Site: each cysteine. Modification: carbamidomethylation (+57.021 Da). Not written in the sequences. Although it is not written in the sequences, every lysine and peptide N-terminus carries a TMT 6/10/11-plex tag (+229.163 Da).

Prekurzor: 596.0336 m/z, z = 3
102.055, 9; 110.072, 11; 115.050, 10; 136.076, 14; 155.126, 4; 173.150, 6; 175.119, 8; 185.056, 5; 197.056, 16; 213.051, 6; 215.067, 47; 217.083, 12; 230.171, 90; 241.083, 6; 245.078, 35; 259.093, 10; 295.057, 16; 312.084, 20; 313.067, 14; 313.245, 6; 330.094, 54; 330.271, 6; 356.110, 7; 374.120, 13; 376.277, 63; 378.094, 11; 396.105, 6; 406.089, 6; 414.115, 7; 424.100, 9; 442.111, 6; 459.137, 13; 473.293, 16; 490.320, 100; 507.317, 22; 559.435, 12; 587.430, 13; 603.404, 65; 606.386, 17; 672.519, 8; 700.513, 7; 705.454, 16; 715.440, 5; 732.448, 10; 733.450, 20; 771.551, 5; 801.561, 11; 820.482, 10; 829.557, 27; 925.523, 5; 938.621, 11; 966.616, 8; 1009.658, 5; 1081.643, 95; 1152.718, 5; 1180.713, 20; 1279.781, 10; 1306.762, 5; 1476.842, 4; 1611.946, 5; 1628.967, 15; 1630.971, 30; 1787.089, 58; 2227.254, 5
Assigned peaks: 376.277 y1 +K | 507.317 y2 +M | 606.386 y3 +V | 705.454 y4 +V | 820.482 y5 +D | 587.430 b1 +K | 700.513 b2 +I | 829.557 b3 +E | 966.616 b4 +H | 1081.643 b5 +D | 1180.713 b6 +V | 1279.781 b7 +V | 559.435 a1 | 672.519 a2 | 801.561 a3 | 938.621 a4 | 1152.718 a6 | 102.055 imm E | 110.072 imm H | 230.171 cleaved tag
Assignment: KIEHDVVMK
Estimated confidence: 0.99
Other possibilities: n/a
Modified residues: only the fixed ones
Cleavages seen: 8 of 8
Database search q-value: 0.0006
Source protein: Leydig cell tumor 10 kDa protein homolog (C19orf53, Q9UNZ5)
Location: 60-68
Taxon: Homo sapiens
Residues the ladder does not order: none

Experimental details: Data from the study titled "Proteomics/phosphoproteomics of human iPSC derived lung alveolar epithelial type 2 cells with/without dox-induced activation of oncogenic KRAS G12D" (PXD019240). The sample material stems from Homo sapiens. The sample: strain: iPSC line with NKX2-1 GFP and SFTPC tdTomato reporters; material: iPSC-derived alveolar epithelial type 2 cells; genotype: doxycycline-inducible KRAS G12D in AAVS1; extract: whole proteome; tmt mix: doxycycline vs vehicle. Proteins were proteolysed with trypsin. Measured on Q Exactive HF-X. Fragments with a clear isotope pattern were recalculated as singly charged ions.